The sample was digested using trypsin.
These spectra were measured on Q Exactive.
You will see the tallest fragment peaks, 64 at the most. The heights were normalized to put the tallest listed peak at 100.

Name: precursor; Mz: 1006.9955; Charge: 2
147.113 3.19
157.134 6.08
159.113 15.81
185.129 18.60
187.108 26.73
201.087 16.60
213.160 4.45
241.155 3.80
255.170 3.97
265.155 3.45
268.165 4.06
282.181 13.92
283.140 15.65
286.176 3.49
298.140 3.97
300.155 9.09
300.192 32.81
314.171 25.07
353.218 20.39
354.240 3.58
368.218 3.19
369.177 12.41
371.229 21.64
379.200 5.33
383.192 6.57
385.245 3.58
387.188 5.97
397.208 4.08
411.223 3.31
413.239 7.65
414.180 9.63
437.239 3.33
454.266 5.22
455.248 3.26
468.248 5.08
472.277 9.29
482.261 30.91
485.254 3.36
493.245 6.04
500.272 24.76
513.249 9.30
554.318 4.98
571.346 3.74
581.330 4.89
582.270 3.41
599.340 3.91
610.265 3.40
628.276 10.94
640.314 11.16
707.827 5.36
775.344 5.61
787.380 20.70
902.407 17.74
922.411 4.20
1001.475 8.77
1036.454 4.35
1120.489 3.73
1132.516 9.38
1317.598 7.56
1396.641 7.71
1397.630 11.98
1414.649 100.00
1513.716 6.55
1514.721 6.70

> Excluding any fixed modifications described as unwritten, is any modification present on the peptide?
No, nothing to report.

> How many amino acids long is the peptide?
Its length is 18 residues.

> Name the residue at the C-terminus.
It is lysine (K).

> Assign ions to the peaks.
y1: 147.113
y3: 379.200
y4: 493.245
y5: 640.314
y6: 787.380
y7: 902.407
y8: 1001.475
y9: 1132.516
y11: 1317.598
y12: 1414.649
y12 2+: 707.827
y13: 1513.716
b2: 187.108
b3: 300.192
b4: 371.229
b5: 500.272
b6: 599.340
y12-H2O: 1396.641
y12-NH3: 1397.630
b3-H2O: 282.181
b4-H2O: 353.218
b5-H2O: 482.261
b6-H2O: 581.330
a2: 159.113
a5: 472.277
a6: 571.346
int LA-CO: 157.134
int LA: 185.129
int AE: 201.087
int VL: 213.160
int PGQ: 283.140
int AEV: 300.155
int LAE: 314.171
int EVPG: 383.192
int AEVP: 397.208
int VLAE: 413.239
int PGQM: 414.180
int PGQMV: 513.249
int PGQMVD: 628.276
y13 M+1: 1514.721

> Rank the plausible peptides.
- SVLAEVPGQMVDFFNTMK (high)

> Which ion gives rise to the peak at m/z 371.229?
Assignment for m/z 371.229: b4, i.e. the first 4 residues (SVLA), charge 1+.

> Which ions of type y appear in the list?
y1, y3, y4, y5, y6, y7, y8, y9, y11, y12 and y13.